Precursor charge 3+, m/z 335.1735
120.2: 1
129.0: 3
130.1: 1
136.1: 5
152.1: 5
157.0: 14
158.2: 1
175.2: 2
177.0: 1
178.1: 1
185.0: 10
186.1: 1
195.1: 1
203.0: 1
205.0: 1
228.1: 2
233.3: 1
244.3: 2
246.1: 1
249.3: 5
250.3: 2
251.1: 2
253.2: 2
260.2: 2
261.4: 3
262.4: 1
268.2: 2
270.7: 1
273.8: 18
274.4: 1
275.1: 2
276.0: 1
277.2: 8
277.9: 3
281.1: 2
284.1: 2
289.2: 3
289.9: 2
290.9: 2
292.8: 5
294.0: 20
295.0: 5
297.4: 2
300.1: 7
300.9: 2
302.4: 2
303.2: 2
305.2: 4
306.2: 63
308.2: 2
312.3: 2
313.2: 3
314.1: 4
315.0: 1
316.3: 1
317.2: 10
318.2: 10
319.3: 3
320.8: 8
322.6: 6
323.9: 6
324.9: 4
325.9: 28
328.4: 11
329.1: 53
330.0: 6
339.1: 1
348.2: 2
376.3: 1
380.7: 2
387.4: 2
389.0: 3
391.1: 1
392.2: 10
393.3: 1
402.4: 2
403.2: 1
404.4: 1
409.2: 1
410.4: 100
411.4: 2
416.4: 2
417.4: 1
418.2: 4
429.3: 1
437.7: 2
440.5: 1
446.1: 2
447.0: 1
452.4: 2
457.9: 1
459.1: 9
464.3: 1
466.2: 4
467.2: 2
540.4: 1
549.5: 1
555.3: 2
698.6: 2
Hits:
  [Acetyl]-AAGKSEPSSK [0.90]
PTMs: acetylation on the N-terminus; Protein: Unconventional myosin-IXa (Myo9a, Q8C170); Protein positions: 2400-2409; Species: Mus musculus; Observed mass: 1002.499 Da; Order taken from the database: A1-A2, G3-E6, P7-K10
Fragment assignments: y4 = 418.2 | y8^2 = 410.4 | b2 +[Acetyl]-AA = 185.0 | b6^2 = 294.0 | a2 = 157.0 | y8^3 or y5^2 = 273.8 | p-18^3 = 329.1

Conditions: The sample was taken from Mus musculus. Sample details: strain: 4T1; material: extracellular vesicles; treatment: paclitaxel; time: 72 h; medium: EV-depleted medium with 5% FBS. Instrument for these spectra: LTQ Orbitrap Elite. Fragment m/z values are accurate only to about 0.5.